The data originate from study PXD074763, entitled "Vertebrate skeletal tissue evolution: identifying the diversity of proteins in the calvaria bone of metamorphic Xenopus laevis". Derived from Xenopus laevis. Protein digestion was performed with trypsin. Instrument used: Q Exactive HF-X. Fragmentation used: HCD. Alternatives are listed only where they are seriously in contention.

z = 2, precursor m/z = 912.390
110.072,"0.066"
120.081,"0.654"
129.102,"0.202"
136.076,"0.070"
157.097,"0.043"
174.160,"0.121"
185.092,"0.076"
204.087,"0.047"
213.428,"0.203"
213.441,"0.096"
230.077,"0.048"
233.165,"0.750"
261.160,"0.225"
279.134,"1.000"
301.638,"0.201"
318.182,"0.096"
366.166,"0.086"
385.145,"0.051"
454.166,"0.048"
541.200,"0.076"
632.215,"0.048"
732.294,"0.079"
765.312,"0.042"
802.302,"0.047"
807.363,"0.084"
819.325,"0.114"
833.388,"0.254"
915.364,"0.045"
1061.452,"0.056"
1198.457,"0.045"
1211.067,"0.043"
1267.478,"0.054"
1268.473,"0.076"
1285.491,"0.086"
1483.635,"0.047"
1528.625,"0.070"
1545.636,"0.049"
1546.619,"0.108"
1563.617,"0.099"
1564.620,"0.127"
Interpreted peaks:
mz,ion
279.134,y_2 +PY
366.166,y_3 +S
732.294,y_6 +HDN
819.325,y_7 +S
1061.452,y_9 +EI
1563.617,y_14
261.160,b_2 +FL
318.182,b_3 +G
1545.636,b_14
802.302,y_7-NH3
1528.625,b_14-NH3
233.165,a_2
157.097,int(SP-CO)
185.092,int(SP)
230.077,int(ND)
454.166,int(SHDN)
110.072,imm. H
120.081,imm. F
136.076,imm. Y
1564.620,y_14 iso1
Sequences that fit:
1. FLGSNDEEISHDNSPY 0.90
Formula: C78H110N20O31
Calculated mass: 1822.7646 Da
Bond coverage: 7 of 15
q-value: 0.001
Measured neutral mass: 1822.765 Da
Residues the ladder does not order: F1-L2, S4-E7, E8-I9, H11-N13, P15-Y16